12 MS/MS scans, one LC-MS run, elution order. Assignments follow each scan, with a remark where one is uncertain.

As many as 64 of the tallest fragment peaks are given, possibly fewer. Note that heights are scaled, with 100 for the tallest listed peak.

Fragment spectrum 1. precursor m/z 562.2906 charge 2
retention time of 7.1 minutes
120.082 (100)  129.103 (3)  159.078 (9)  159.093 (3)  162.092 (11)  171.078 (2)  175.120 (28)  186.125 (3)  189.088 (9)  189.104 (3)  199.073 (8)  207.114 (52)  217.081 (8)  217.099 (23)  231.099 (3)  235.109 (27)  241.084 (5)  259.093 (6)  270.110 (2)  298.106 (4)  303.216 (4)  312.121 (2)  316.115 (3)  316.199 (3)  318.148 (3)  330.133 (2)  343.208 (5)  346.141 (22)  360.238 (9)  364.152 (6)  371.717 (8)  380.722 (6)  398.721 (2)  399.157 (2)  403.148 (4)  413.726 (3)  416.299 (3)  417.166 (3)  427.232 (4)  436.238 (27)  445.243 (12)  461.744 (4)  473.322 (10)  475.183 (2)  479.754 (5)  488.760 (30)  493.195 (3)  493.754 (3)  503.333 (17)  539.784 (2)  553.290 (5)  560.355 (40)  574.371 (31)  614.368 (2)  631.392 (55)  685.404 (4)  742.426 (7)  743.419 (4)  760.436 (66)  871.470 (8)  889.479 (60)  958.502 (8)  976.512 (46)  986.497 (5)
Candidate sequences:
1) FSEEASLK(cam)R [75%]
2) none of these [25%]
Fragment assignments: [(175.120, "y1"), (360.238, "y2"), (473.322, "y3"), (560.355, "y4"), (631.392, "y5"), (316.199, "y5++"), (760.436, "y6"), (380.722, "y6++"), (889.479, "y7"), (445.243, "y7++"), (976.512, "y8"), (488.760, "y8++"), (235.109, "b2"), (364.152, "b3"), (493.195, "b4"), (343.208, "y2-NH3"), (614.368, "y5-NH3"), (742.426, "y6-H2O"), (371.717, "y6-H2O++"), (871.470, "y7-H2O"), (436.238, "y7-H2O++"), (958.502, "y8-H2O"), (479.754, "y8-H2O++"), (217.099, "b2-H2O"), (346.141, "b3-H2O"), (475.183, "b4-H2O"), (207.114, "a2"), (553.290, "precursor-H2O++"), (159.078, "int AS"), (231.099, "int EE-CO"), (241.084, "int EE-H2O"), (259.093, "int EE"), (312.121, "int EEA-H2O"), (330.133, "int EEA"), (417.166, "int SEEA"), (120.082, "imm F")]

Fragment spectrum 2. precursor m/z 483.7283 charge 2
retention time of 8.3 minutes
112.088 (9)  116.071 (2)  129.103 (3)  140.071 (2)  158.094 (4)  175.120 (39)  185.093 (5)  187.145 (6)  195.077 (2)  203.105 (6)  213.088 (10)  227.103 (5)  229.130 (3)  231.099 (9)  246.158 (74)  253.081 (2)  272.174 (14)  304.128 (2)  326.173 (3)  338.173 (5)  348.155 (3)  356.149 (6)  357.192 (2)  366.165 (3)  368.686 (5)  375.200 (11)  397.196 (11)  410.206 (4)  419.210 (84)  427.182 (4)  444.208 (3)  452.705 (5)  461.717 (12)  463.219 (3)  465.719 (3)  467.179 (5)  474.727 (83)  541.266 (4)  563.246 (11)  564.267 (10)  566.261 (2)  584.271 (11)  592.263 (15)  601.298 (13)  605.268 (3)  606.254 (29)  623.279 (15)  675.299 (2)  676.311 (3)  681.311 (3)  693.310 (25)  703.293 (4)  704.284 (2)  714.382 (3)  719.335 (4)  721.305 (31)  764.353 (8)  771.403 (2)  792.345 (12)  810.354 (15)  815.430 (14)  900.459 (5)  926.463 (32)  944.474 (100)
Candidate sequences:
1) ETIPEEAR with a sodium ion in place of a proton (+21.982 Da) (unlocalised) [90%]
Organism: Homo sapiens
Fragment assignments: [(175.120, "y1"), (246.158, "y2"), (375.200, "y3"), (601.298, "y5"), (714.382, "y6"), (815.430, "y7"), (253.081, "b2"), (366.165, "b3"), (463.219, "b4"), (592.263, "b5"), (721.305, "b6"), (792.345, "b7"), (158.094, "y1-NH3"), (229.130, "y2-NH3"), (357.192, "y3-H2O"), (584.271, "y5-NH3"), (348.155, "b3-H2O"), (703.293, "b6-H2O"), (338.173, "a3"), (564.267, "a5"), (693.310, "a6"), (764.353, "a7"), (474.727, "precursor-H2O++"), (227.103, "int PE"), (356.149, "int PEE"), (427.182, "int PEEA"), (112.088, "imm R-NH3")]

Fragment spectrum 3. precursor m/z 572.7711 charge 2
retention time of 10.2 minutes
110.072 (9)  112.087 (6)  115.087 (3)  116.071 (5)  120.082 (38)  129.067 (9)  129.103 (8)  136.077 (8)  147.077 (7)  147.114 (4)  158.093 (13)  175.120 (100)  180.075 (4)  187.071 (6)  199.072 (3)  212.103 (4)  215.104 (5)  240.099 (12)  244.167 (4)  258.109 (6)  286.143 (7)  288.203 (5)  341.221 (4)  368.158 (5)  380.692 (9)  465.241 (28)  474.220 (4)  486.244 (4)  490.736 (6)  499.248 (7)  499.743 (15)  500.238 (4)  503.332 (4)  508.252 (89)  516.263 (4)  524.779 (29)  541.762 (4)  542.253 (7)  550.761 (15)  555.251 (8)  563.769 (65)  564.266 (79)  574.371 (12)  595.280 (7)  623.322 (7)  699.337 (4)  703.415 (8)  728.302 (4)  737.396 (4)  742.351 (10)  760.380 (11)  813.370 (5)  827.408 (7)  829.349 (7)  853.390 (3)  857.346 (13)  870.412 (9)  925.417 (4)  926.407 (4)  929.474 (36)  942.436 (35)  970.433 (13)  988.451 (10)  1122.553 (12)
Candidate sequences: unidentified

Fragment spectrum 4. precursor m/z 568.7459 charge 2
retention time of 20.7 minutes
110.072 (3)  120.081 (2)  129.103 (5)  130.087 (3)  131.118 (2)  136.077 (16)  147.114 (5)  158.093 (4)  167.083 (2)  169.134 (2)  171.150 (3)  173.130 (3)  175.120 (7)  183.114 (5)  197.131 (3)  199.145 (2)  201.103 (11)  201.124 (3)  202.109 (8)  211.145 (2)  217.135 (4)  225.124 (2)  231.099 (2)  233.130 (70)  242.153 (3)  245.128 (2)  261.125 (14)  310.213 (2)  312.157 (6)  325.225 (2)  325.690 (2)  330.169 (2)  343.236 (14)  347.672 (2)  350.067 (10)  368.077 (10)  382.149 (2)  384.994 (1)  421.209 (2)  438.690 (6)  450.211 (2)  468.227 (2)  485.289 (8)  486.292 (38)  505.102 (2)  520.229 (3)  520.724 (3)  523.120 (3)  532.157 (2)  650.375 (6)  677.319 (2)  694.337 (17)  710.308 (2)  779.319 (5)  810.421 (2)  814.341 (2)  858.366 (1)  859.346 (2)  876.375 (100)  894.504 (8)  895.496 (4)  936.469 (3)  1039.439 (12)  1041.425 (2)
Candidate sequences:
1) PYC(cam)YGYWK [30%]
2) none of these [70%]
Fragment assignments: [(147.114, "y1"), (876.375, "y6"), (438.690, "y6++"), (1039.439, "y7"), (261.125, "b2"), (129.103, "y1-H2O"), (130.087, "y1-NH3"), (859.346, "y6-NH3"), (233.130, "a2"), (136.077, "imm Y")]

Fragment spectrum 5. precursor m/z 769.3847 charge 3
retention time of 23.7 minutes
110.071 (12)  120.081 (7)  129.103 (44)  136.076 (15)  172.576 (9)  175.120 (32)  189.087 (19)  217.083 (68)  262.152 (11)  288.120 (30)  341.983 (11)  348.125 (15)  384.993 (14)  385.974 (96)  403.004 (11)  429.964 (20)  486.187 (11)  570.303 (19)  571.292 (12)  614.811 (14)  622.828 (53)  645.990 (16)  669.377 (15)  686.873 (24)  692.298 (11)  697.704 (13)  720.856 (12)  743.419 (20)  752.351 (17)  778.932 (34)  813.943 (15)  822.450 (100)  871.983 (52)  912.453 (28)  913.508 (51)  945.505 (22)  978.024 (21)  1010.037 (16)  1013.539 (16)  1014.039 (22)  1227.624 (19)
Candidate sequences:
1) SEAEM(ox)VSAIKPPREEFLNSR [99%]
PTMs: oxidation on M5 | Precursor error: -2.2 ppm | Share of listed intensity explained: 55% | Cleavages seen: 11 of 19 | Organism: Homo sapiens
Fragment assignments: [(175.120, "y1"), (262.152, "y2"), (622.828, "y10++"), (686.873, "y11++"), (743.419, "y12++"), (778.932, "y13++"), (822.450, "y14++"), (871.983, "y15++"), (945.505, "y16++"), (217.083, "b2"), (288.120, "b3"), (1227.624, "y10-NH3"), (813.943, "y14-NH3++"), (913.508, "y16-CH4SO++"), (189.087, "a2"), (348.125, "int AEM(ox)"), (120.081, "imm F")]

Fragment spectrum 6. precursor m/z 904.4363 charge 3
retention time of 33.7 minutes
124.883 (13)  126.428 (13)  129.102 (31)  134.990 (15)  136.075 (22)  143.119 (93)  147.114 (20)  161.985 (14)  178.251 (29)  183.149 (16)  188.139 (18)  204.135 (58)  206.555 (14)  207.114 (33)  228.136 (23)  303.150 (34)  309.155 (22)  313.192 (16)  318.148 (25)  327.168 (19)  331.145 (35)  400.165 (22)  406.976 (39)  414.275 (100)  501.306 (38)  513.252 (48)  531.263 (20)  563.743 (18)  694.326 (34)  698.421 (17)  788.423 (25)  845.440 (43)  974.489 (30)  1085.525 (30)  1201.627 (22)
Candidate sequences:
1) (cam)-IC(cam)SIYTQSGENSLVQEGSEASPIGK [40%]
2) none of these [60%]
Fragment assignments: [(147.114, "y1"), (204.135, "y2"), (414.275, "y4"), (501.306, "y5"), (788.423, "y8"), (845.440, "y9"), (974.489, "y10"), (1201.627, "y12"), (331.145, "b2"), (531.263, "b4"), (694.326, "b5"), (129.102, "y1-H2O"), (1085.525, "y11-NH3"), (400.165, "b3-H2O"), (513.252, "b4-H2O"), (143.119, "a1"), (303.150, "a2"), (228.136, "int VQ"), (136.075, "imm Y")]

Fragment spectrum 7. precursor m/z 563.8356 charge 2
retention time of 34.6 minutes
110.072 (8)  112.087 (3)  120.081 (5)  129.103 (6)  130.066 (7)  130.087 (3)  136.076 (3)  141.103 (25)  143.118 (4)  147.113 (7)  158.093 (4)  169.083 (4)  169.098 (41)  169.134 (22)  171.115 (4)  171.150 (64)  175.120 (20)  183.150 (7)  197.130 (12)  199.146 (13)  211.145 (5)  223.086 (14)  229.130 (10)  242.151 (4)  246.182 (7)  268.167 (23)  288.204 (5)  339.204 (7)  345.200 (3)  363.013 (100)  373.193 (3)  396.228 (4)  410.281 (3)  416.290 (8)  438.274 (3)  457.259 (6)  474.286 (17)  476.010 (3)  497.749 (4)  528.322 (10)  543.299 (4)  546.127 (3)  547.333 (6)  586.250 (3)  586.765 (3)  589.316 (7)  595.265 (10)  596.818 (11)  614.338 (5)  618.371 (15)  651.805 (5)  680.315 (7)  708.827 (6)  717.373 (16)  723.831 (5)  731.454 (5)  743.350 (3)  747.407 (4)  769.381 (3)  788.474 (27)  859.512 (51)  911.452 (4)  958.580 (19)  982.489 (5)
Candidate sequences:
1) PAGLEVSGKLR [95%]
PTMs: none | Precursor error: +5.4 ppm | Share of listed intensity explained: 21% | Cleavages seen: 4 of 10 | Organism: Homo sapiens
Fragment assignments: [(175.120, "y1"), (288.204, "y2"), (788.474, "y7"), (958.580, "y9"), (169.098, "b2"), (339.204, "b4"), (158.093, "y1-NH3"), (141.103, "a2"), (242.151, "int AGL"), (112.087, "imm R-NH3")]

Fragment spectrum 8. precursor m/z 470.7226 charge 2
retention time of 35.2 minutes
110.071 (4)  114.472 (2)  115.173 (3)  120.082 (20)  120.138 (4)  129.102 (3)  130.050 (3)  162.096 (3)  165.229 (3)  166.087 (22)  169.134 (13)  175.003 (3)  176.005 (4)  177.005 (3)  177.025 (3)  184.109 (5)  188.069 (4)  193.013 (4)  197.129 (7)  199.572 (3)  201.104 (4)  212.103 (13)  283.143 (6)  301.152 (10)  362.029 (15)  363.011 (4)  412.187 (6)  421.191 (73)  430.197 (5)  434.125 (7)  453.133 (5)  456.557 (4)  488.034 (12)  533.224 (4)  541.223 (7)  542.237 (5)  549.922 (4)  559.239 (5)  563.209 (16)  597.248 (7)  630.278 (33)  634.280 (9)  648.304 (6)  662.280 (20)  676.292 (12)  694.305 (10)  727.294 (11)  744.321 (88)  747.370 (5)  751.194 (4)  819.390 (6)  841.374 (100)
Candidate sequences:
1) VPNAEEIF and a sodium ion in place of a proton (+21.982 Da), position not fixed by the fragments [90%]
Organism: Homo sapiens
Fragment assignments: [(166.087, "y1"), (430.197, "y3"), (559.239, "y4"), (630.278, "y5"), (744.321, "y6"), (841.374, "y7"), (197.129, "b2"), (662.280, "b6"), (412.187, "y3-H2O"), (727.294, "y6-NH3"), (169.134, "a2"), (634.280, "a6"), (184.109, "int PN-CO"), (212.103, "int PN"), (283.143, "int PNA"), (563.209, "int PNAEE(na)"), (676.292, "int PNAEE(na)I"), (120.082, "imm F")]

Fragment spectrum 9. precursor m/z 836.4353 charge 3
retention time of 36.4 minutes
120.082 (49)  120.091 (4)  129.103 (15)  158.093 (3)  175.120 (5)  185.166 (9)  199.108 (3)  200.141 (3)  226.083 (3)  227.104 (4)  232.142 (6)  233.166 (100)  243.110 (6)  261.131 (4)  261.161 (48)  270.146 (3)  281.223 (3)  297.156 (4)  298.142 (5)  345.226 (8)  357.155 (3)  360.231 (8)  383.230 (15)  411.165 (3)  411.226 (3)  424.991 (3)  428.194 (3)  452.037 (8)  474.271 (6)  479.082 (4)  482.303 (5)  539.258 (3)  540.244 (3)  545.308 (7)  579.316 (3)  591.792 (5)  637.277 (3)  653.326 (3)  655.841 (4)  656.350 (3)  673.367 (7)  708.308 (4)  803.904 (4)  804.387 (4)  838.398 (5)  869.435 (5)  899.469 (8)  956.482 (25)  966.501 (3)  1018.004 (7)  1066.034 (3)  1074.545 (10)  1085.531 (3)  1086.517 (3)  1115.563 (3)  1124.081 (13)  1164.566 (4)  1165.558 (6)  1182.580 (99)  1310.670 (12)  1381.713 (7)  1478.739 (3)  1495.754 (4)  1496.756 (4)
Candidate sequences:
1) FIVLN(-nh3)SLNQNAKPEGPEQAELGR [65%]
2) none of these [35%]
Fragment assignments: [(175.120, "y1"), (232.142, "y2"), (345.226, "y3"), (474.271, "y4"), (545.308, "y5"), (673.367, "y6"), (899.469, "y8"), (956.482, "y9"), (1085.531, "y10"), (1182.580, "y11"), (591.792, "y11++"), (1310.670, "y12"), (655.841, "y12++"), (1381.713, "y13"), (1495.754, "y14"), (869.435, "y16++"), (1018.004, "y19++"), (1074.545, "y20++"), (1124.081, "y21++"), (261.161, "b2"), (360.231, "b3"), (158.093, "y1-NH3"), (656.350, "y6-NH3"), (1164.566, "y11-H2O"), (1165.558, "y11-NH3"), (1478.739, "y14-NH3"), (803.904, "y15-NH3++"), (1066.034, "y20-NH3++"), (1115.563, "y21-NH3++"), (233.166, "a2"), (199.108, "int PE-CO"), (200.141, "int AK"), (227.104, "int PE"), (243.110, "int NQ"), (298.142, "int LN(-nh3)S"), (357.155, "int NQN"), (411.226, "int LN(-nh3)SL"), (428.194, "int NQNA"), (120.082, "imm F"), (1496.756, "y14 isotope")]

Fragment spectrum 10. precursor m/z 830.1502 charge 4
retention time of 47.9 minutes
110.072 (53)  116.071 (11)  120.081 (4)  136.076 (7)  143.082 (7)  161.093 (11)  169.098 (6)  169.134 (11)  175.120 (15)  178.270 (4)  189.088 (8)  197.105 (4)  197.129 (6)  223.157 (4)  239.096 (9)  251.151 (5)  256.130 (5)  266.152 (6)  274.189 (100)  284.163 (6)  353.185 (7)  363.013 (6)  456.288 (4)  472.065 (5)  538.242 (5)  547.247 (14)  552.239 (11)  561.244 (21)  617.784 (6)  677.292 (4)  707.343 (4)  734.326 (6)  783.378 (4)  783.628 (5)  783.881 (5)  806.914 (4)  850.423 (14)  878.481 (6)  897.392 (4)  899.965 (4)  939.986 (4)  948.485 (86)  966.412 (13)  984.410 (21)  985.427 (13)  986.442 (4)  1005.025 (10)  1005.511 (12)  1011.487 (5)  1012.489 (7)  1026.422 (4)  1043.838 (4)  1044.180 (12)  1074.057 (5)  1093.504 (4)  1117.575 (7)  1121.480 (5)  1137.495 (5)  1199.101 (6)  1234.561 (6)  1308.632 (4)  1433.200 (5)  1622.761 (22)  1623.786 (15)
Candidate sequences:
1) STPPASYSMYSHLPVSSLLFSDEEFRDVR [90%]
PTMs: none | Precursor error: +0.2 ppm | Share of listed intensity explained: 56% | Cleavages seen: 9 of 28 | Organism: Homo sapiens
Fragment assignments: [(175.120, "y1"), (274.189, "y2"), (806.914, "y13++"), (850.423, "y14++"), (899.965, "y15++"), (948.485, "y16++"), (1005.025, "y17++"), (1011.487, "y26+++"), (1043.838, "y27+++"), (189.088, "b2"), (161.093, "a2"), (169.098, "int PA"), (169.134, "int PV-CO"), (197.129, "int PV"), (223.157, "int HL-CO"), (251.151, "int HL"), (256.130, "int PAS"), (266.152, "int PPA"), (284.163, "int PVS"), (353.185, "int PPAS"), (110.072, "imm H"), (120.081, "imm F"), (136.076, "imm Y"), (1044.180, "y27+++ isotope")]

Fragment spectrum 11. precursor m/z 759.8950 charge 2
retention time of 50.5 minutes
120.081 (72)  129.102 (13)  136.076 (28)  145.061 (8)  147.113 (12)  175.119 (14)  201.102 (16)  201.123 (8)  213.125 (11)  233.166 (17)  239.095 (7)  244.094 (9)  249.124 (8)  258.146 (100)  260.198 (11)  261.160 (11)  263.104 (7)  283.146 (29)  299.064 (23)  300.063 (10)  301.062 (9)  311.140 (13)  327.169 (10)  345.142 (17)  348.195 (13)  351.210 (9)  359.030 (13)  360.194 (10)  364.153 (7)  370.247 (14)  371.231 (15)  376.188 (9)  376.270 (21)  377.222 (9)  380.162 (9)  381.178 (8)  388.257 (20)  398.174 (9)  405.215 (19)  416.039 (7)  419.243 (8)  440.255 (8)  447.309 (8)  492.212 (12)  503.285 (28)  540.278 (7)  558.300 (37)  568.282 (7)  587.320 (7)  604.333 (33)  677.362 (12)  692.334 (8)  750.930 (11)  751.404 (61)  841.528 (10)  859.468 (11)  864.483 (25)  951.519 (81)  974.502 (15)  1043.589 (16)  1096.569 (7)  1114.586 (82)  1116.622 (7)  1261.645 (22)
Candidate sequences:
1) SGLFYSIFTDQLK [99%]
PTMs: none | Precursor error: -0.8 ppm | Share of listed intensity explained: 70% | Cleavages seen: 11 of 12 | Organism: Homo sapiens
Fragment assignments: [(147.113, "y1"), (260.198, "y2"), (388.257, "y3"), (503.285, "y4"), (604.333, "y5"), (751.404, "y6"), (864.483, "y7"), (951.519, "y8"), (1114.586, "y9"), (1261.645, "y10"), (145.061, "b2"), (258.146, "b3"), (405.215, "b4"), (568.282, "b5"), (129.102, "y1-H2O"), (370.247, "y3-H2O"), (371.231, "y3-NH3"), (1096.569, "y9-H2O"), (377.222, "a4"), (201.123, "int SI"), (233.166, "int LF-CO"), (244.094, "int DQ"), (249.124, "int FT"), (261.160, "int LF"), (283.146, "int FY-CO"), (311.140, "int FY"), (345.142, "int TDQ"), (348.195, "int SIF"), (364.153, "int FTD"), (380.162, "int FYS-H2O"), (398.174, "int FYS"), (492.212, "int FTDQ"), (120.081, "imm F"), (136.076, "imm Y")]

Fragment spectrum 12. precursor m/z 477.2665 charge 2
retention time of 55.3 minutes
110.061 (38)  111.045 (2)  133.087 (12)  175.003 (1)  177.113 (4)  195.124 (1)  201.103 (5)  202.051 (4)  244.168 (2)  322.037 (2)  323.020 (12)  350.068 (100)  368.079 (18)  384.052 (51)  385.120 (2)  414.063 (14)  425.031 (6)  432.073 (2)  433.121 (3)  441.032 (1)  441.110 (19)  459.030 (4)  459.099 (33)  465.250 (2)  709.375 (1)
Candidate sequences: none found

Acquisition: Species of origin: Homo sapiens. The study maps post-translational modification sites of the transcriptional repressor BCL6 and identifies its interacting proteins. BCL6 immunocomplexes were separated by gel, and the BCL6 band was excised and analysed by mass spectrometry. BCL6 immunoprecipitation, gel band excision, in-gel trypsin digestion; LC-MS/MS on Orbitrap Fusion Lumos. Conditions of this sample: material: BCL6 immunocomplex gel band; extract: BCL6 immunoprecipitation, in-gel trypsin digest; treatment: bait: BCL6. Proteolysis was carried out with trypsin. Fragmentation: HCD; instrument: Orbitrap Fusion Lumos.